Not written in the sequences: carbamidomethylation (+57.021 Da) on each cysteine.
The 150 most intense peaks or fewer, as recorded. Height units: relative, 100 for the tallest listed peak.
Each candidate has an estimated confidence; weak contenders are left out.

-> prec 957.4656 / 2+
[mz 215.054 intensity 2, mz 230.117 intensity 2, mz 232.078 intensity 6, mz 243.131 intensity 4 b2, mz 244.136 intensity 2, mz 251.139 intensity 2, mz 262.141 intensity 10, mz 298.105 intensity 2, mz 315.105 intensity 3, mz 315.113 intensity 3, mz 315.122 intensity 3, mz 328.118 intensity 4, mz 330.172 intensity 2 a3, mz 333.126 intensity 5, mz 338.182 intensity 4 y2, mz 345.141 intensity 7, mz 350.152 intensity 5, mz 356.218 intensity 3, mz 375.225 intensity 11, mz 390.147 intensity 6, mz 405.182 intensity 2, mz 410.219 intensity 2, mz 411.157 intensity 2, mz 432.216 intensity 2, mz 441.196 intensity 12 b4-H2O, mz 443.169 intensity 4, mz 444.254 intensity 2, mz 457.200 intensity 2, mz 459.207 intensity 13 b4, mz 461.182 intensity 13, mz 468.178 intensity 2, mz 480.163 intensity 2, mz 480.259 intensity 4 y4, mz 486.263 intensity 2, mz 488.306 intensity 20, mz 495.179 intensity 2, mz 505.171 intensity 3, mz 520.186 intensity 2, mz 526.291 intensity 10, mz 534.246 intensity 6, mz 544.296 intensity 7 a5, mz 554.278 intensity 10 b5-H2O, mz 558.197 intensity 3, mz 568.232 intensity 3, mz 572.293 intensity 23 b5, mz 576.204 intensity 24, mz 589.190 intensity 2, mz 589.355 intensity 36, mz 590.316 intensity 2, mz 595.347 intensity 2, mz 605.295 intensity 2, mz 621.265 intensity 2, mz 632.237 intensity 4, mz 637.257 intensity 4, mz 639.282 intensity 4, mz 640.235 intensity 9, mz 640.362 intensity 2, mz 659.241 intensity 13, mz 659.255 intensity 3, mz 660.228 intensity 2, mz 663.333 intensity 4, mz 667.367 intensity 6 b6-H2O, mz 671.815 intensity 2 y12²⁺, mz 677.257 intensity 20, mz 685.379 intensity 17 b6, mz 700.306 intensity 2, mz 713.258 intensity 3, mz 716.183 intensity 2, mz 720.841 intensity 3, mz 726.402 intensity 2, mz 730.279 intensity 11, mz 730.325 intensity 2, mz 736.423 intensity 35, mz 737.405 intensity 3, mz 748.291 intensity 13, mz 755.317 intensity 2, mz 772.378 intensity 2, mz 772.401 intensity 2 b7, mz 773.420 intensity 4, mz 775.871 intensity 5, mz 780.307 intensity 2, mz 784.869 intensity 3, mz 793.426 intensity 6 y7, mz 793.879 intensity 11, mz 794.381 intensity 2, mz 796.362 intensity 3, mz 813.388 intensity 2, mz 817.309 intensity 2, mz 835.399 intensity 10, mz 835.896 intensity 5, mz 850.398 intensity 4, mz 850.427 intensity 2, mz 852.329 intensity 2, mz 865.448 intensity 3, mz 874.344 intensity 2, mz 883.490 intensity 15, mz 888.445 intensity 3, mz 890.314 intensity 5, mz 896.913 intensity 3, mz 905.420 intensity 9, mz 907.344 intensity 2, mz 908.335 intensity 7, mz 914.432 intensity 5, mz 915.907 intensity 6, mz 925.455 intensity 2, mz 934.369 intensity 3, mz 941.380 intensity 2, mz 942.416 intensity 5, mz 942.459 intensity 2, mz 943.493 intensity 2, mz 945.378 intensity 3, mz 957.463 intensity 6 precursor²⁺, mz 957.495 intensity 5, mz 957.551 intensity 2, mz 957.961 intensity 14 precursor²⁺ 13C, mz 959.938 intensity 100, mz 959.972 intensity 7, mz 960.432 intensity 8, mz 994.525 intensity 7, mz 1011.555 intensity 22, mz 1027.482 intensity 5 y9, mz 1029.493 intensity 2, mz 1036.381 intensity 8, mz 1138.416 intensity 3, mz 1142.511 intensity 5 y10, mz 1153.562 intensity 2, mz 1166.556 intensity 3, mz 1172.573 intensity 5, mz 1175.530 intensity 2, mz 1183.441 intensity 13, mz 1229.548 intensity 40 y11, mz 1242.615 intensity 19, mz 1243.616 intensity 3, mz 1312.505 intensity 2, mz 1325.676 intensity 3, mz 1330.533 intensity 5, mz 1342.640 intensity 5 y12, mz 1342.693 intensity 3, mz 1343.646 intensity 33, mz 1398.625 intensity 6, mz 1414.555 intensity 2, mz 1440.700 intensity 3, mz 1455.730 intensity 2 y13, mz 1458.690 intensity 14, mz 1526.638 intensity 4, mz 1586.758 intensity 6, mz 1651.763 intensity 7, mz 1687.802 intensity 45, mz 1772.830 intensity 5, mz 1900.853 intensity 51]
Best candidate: ELDTLISDSM(ox)AELAAYR
ID confidence: 99%
Not ruled out: nothing close
Modified residues: oxidation on M10
Chemical formula: C81H132N20O31S
Monoisotopic mass: 1912.9088 Da
Error: +4.1 ppm
Cleavages seen: 9 of 16
Order not fixed by the main ion series: E1-L2, D3-T4, S9-M10, A11-L13, Y16-R17

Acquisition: Enzymatic digestion was performed using trypsin. Spectra were acquired on timsTOF Pro.